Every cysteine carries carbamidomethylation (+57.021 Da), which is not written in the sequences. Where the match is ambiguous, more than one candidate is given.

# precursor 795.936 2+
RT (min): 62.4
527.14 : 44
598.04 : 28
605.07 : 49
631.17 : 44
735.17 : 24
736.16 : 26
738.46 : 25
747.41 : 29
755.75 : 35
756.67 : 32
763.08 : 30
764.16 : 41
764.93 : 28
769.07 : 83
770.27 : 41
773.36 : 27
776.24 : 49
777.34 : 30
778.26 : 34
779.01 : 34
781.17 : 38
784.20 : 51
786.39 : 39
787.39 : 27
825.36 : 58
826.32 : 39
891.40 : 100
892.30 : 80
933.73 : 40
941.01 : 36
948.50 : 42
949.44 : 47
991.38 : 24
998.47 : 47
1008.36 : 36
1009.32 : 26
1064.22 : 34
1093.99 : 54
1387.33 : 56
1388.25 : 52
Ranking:
1. SALASVIM(+15.99)GM(+15.99)APILGK (0.90)
Modifications: oxidation on M8 and oxidation on M10 | Calculated monoisotopic mass: 1589.8521 Da | Backbone bonds with an ion: 3 of 15 | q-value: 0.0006
Annotation:
| m/z | ion |
|---|---|
| 527.14 | y5+ |
| 598.04 | y6+ |
| 949.44 | y9+ |
| 1064.22 | b11+ |

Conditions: Digested with trypsin. Fragmentation by CID. Fragment tolerance: 0.5 m/z.